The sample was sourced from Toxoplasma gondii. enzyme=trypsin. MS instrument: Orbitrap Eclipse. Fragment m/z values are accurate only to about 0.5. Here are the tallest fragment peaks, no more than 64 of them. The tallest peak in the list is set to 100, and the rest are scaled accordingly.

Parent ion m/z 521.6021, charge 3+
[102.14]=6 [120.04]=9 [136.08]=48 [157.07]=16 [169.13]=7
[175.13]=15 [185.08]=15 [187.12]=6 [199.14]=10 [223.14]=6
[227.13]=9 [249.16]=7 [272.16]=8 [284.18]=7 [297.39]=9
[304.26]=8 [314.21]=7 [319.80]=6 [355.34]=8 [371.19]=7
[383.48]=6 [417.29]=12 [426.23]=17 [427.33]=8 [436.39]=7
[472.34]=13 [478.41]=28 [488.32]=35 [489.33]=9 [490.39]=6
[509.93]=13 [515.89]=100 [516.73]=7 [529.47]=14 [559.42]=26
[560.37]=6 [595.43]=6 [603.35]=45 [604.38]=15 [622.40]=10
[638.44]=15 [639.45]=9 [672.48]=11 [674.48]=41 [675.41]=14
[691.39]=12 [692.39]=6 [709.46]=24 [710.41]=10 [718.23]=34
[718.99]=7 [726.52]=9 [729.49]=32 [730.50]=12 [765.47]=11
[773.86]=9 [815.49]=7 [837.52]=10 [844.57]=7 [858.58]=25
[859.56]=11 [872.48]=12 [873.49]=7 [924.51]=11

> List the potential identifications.
QSARPVSYADALER (confidence 0.99)

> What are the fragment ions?
136.08	immonium Y
175.13	y1
199.14	b2-NH3
304.26	y2
417.29	y3
426.23	b4-NH3 or y11³⁺
436.39	b8-H2O²⁺
488.32	y4
489.33	y4 M+1
515.89	prec-H2O³⁺
529.47	b10-H2O²⁺
603.35	y5
604.38	y5 M+1
622.40	b6-NH3
674.48	y6 or y12²⁺
718.23	y13²⁺
726.52	b7
837.52	y7
872.48	b8-NH3
873.49	b8-NH3 M+1
924.51	y8

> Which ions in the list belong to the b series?
b7.